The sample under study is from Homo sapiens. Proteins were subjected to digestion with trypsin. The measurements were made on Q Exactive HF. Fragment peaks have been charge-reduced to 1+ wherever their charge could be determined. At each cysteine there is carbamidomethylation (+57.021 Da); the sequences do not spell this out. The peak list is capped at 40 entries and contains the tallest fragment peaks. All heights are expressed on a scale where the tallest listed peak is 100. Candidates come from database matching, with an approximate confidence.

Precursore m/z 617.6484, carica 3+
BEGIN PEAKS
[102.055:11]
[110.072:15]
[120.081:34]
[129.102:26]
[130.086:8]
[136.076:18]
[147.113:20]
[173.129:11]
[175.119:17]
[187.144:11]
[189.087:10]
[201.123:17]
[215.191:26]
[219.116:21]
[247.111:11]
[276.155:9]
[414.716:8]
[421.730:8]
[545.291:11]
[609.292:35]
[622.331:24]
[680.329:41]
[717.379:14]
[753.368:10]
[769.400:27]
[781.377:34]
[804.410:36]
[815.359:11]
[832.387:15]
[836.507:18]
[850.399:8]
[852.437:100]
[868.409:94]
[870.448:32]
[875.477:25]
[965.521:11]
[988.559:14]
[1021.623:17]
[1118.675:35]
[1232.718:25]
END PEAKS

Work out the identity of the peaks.
y1 at 147.113; y2 at 276.155; y5 at 609.292; y6 at 680.329; y7 at 781.377; y8 at 868.409; b6 at 622.331; b7 at 769.400; b8 at 870.448; y1-H2O at 129.102; y1-NH3 at 130.086; y5-CH4SO at 545.291; y7-CH4SO at 717.379; y8-CH4SO at 804.410; y8-H2O at 850.399; b8-H2O at 852.437; b9-H2O at 965.521; IS-CO internal at 173.129; ST internal at 189.087; IS internal at 201.123; M(ox)V-CO internal at 219.116; M(ox)V internal at 247.111; imm(E) at 102.055; imm(H) at 110.072; imm(F) at 120.081

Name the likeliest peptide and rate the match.
VNTHGIFTISTASM(ox)VEK - 99%

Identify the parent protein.
Heat shock protein 105 kDa (HSPH1, Q92598), residues 484 to 500.

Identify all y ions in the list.
y1, y2, y5, y6, y7 and y8.

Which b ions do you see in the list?
b6, b7 and b8.

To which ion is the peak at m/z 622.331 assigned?
The peak at m/z 622.331 belongs to b6, i.e. the first 6 residues (VNTHGI), charge 1+.